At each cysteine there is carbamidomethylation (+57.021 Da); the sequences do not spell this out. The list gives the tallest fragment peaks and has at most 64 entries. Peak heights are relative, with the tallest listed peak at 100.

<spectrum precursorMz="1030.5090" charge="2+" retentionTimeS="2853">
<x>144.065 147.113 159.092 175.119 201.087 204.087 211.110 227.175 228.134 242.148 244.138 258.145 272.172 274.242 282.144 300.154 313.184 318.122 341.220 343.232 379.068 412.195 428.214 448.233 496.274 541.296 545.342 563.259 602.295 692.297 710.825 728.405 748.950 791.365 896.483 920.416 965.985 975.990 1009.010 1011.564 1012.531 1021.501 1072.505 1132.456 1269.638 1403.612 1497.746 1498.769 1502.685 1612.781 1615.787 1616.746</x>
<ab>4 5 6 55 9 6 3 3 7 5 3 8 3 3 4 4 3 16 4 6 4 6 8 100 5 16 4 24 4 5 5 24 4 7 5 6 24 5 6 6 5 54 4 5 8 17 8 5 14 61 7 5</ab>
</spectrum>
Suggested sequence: EAVQLVNTREEVEDLCR 99%
Mods: only the fixed ones
Formula: C84H142N26O32S
Calculated monoisotopic mass: 2059.0004 Da
Mass error: +1.5 ppm
Cleavages seen: 13 of 16
Protein match: Delta-1-pyrroline-5-carboxylate synthase (ALDH18A1, P54886)
Position in protein: 531-547
Taxon: Homo sapiens
Order not shown by the fragments: N7-R9, L15-C16
What each peak is: [(175.119, "y1"), (201.087, "b2"), (228.134, "internal VQ"), (242.148, "internal QL"), (282.144, "b3-H2O"), (300.154, "b3"), (318.122, "y2-NH3"), (341.220, "internal VQL"), (428.214, "b4"), (448.233, "y3"), (541.296, "b5"), (563.259, "y4"), (692.297, "y5"), (710.825, "y11^2"), (791.365, "y6"), (920.416, "y7"), (965.985, "y16^2"), (1011.564, "b9"), (1021.501, "precursor-H2O^2"), (1269.638, "b11"), (1403.612, "y11-NH3"), (1497.746, "b13"), (1502.685, "y12-NH3"), (1612.781, "b14"), (1615.787, "y13-NH3")]

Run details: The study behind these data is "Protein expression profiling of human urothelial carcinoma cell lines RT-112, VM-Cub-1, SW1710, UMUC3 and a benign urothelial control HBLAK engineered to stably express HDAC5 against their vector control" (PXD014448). The sample derives from Homo sapiens. Sample conditions: strain: SW1710; material: cultured cells; genotype: empty vector control; health: urothelial carcinoma; medium: DMEM GlutaMAX with 10% fetal calf serum. The digest was prepared with trypsin. MS2 spectra: HCD, acquired on Q Exactive.